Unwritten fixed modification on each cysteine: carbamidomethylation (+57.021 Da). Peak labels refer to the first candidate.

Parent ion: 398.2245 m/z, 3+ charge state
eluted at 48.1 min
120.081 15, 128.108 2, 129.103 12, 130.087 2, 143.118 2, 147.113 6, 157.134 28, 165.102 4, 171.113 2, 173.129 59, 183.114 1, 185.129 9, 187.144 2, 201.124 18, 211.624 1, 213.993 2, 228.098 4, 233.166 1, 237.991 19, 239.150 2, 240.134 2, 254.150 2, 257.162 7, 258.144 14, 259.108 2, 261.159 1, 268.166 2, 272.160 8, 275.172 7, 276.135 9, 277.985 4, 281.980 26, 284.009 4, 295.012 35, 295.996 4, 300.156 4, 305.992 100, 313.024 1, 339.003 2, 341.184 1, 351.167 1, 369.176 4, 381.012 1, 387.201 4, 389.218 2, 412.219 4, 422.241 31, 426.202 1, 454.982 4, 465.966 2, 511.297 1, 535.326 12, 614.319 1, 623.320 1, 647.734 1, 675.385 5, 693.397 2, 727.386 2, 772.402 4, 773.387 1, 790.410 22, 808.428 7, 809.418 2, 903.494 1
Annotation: 147.113: y1 +K; 275.172: y2 +Q; 422.241: y3 +F; 211.624: y3(2+); 535.326: y4 +L; 268.166: y4(2+); 693.397: y6 +GT; 808.428: y7 +D; 201.124: b2 +TV; 272.160: b3 +A; 129.103: y1-H2O; 130.087: y1-NH3; 257.162: y2-H2O; 258.144: y2-NH3; 675.385: y6-H2O; 790.410: y7-H2O; 903.494: y8-H2O; 183.114: b2-H2O; 254.150: b3-H2O; 173.129: a2; 300.156: internal-ALD; 389.218: internal-LFQ; 120.081: Imm-F
Candidates: {"TVALDGTLFQK": 0.99}
Modified residues: none
Elemental formula: C54H89N13O17
Matched intensity: 44%
Species: Homo sapiens
Residues the ladder does not order: T1-V2, G6-T7

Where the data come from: Sample source (organism): Homo sapiens. Protease for the digest: trypsin. MS2 fragmentation method: HCD.